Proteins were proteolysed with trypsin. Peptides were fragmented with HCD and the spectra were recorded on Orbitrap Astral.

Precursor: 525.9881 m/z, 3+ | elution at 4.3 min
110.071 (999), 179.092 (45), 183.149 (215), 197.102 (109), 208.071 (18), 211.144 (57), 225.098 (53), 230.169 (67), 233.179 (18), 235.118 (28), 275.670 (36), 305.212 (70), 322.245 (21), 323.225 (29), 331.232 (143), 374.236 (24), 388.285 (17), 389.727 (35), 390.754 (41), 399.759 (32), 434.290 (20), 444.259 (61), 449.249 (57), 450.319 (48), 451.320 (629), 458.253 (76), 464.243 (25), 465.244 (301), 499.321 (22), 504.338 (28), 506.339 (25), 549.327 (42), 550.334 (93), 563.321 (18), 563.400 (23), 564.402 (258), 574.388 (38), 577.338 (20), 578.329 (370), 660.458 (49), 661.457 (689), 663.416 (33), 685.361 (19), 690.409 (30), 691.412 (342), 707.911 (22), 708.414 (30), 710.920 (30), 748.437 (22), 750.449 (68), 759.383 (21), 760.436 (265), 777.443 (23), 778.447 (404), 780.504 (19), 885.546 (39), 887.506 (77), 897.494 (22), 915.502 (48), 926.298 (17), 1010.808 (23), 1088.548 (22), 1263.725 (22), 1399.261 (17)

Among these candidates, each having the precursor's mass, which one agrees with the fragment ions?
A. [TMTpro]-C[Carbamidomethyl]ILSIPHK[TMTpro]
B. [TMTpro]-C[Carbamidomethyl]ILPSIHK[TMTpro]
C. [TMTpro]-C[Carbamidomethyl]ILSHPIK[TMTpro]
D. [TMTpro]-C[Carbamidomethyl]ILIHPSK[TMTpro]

C = [TMTpro]-C[Carbamidomethyl]ILSHPIK[TMTpro]. The matched b and y ions number 8 for A, 6 for B, 13 for C and 6 for D.

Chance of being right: 0.99
Fragment matches:
110.071 → immonium H
661.457 → y3
451.320 → y1
778.447 → b4
578.329 → b2
691.412 → b3
465.244 → b1
760.436 → b4-H2O
564.402 → y2
183.149 → int. PI-CO
331.232 → y3^2
197.102 → int. SH-CO
550.334 → a2
887.506 → a5
458.253 → b5^2
305.212 → cleaved tag
750.449 → a4
211.144 → int. PI
449.249 → b5-H2O^2
225.098 → int. SH
915.502 → b5
885.546 → y5
663.416 → a3
399.759 → y4^2
235.118 → int. HP
897.494 → b5-H2O
434.290 → y1-NH3
780.504 → y4-H2O
563.321 → b7^2